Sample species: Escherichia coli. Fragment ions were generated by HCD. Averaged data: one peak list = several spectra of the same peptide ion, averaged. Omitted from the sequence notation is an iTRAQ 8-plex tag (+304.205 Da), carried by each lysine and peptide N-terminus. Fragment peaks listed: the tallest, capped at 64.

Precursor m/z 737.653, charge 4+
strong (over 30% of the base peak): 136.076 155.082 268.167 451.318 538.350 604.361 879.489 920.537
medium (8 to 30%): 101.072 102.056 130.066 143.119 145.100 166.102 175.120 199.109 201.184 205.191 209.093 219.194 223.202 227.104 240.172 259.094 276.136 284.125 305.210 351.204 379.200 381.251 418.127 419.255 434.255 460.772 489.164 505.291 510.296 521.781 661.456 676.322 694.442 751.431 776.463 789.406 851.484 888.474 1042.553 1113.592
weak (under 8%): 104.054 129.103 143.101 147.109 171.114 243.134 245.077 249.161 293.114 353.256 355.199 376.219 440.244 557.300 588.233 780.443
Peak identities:
immonium Q: 101.07
immonium E: 102.06
immonium Y: 136.08
internal PGL: 268.17
internal EPG: 284.13
whole tag: 305.21
internal PGLL: 381.25
b1: 434.26
y1: 451.32
y6²⁺: 460.77
b2: 505.29
internal PGLLE: 510.30
y2: 538.35
b3: 604.36
y4: 694.44
b4: 751.43
a5: 851.48
b5: 879.49
y6: 920.54
b6: 1042.55
b7: 1113.59
Peptide candidates:
1. EAVFQYALYEPGLLEPEGVSK - 99%
Formula: C123[13C]14H211N29[15N]2O40
Share of listed intensity explained: 52%
Cleavages seen: 11 of 20
Protein match: Pyridoxal phosphate phosphatase YigL (yigL, P27848)
Residues: 126-146
Organism: Escherichia coli
Order taken from the database: L8-E15, P16-E17, G18-V19